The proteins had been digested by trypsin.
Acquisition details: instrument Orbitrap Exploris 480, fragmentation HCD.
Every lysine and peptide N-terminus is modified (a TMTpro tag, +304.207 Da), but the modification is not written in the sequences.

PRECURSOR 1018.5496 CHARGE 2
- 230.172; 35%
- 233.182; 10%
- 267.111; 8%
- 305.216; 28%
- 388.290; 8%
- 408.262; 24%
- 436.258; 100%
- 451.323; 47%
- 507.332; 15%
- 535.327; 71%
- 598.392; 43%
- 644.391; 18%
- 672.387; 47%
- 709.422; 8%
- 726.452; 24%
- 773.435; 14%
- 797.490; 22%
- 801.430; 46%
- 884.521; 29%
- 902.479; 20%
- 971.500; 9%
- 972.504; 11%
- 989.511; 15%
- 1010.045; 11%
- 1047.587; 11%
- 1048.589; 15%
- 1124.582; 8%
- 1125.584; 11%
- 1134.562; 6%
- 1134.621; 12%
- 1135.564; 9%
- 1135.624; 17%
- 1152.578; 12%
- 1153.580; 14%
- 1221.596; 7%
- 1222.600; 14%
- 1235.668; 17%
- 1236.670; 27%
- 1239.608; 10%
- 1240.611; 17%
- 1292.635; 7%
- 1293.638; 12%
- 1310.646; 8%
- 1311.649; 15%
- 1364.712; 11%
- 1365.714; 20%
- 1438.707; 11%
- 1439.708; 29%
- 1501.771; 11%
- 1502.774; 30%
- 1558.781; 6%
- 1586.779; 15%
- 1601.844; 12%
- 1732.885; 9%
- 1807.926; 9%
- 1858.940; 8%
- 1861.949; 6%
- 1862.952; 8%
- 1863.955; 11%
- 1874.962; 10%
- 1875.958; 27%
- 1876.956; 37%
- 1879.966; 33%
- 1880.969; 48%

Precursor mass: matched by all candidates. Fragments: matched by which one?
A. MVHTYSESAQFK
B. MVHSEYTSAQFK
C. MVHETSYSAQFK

MVHETSYSAQFK, listed as C.

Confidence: 0.99
What each peak is: 451.323 = y_1 +K | 598.392 = y_2 +F | 726.452 = y_3 +Q | 797.490 = y_4 +A | 884.521 = y_5 +S | 1047.587 = y_6 +Y | 1134.621 = y_7 +S | 1235.668 = y_8 +T | 1364.712 = y_9 +E | 1501.771 = y_10 +H | 436.258 = b_1 +M | 535.327 = b_2 +V | 672.387 = b_3 +H | 801.430 = b_4 +E | 902.479 = b_5 +T | 989.511 = b_6 +S | 1152.578 = b_7 +Y | 1239.608 = b_8 +S | 1310.646 = b_9 +A | 1438.707 = b_10 +Q | 709.422 = y_3-17 | 971.500 = b_6-18 | 1134.562 = b_7-18 | 1221.596 = b_8-18 | 1292.635 = b_9-18 | 408.262 = a_1 | 507.332 = a_2 | 644.391 = a_3 | 773.435 = a_4 | 1124.582 = a_7 | 1010.045 = precursor-17^2 | 267.111 = int(HE) | 305.216 = intact tag | 1135.624 = y_7 M+1 | 1153.580 = b_7 M+1